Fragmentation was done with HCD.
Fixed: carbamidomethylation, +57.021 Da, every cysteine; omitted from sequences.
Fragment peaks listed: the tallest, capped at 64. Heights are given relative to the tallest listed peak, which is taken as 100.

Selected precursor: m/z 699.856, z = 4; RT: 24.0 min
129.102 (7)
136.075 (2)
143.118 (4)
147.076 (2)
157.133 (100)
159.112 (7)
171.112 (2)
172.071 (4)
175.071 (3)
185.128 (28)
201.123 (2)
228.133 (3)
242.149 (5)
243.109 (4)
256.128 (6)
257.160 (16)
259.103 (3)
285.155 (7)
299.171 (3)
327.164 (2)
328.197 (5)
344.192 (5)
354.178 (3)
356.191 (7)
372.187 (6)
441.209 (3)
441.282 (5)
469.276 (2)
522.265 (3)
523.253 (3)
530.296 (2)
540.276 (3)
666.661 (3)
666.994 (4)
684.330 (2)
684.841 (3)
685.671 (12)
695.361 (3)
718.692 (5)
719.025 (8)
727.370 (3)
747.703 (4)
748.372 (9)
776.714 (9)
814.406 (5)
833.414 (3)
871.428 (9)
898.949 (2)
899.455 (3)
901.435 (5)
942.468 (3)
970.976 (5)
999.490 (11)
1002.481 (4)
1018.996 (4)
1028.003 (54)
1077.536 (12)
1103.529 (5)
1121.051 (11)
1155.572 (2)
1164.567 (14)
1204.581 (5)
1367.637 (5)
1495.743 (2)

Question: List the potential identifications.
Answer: AIGGGLSSVGGGSSTIKYTTTSSSSRKSY (very high)

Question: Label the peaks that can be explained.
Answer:
136.075: Y immonium
143.118: int. IG-28
147.076: int. SS-28
157.133: a2
171.112: int. IG
172.071: int. GGG
175.071: int. SS
185.128: b2
201.123: int. LS
228.133: int. IGG
242.149: b3
259.103: int. GGGS
285.155: int. IGGG
299.171: b4
328.197: a5
356.191: b5
441.282: a6
469.276: b6
666.661: y19^3
666.994: y19^3 M+1
684.330: y12^2
685.671: y20^3
718.692: y21^3
719.025: y21^3 M+1
727.370: y6
747.703: y22^3
748.372: y13^2
776.714: y23^3
814.406: y7
833.414: y25^3
871.428: y27^3
898.949: y16^2
899.455: y16^2 M+1
901.435: y8
942.468: y17^2
970.976: y18^2
999.490: y19^2
1002.481: y9
1018.996: y20-18^2
1028.003: y20^2
1077.536: y21^2
1103.529: y10
1121.051: y22^2
1164.567: y23^2
1204.581: y11
1367.637: y12
1495.743: y13

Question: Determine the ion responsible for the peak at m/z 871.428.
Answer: At m/z 871.428 the ion is y27^3, which denotes the last 27 residues (GGGLSSVGGGSSTIKYTTTSSSSRKSY), charge 3+.

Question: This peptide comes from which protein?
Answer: Keratin, type II cytoskeletal 6A (KRT6A, P02538), residues 534 to 562 (other genes whose proteins hold it: 1).

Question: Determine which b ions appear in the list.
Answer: b2, b3, b4, b5 and b6.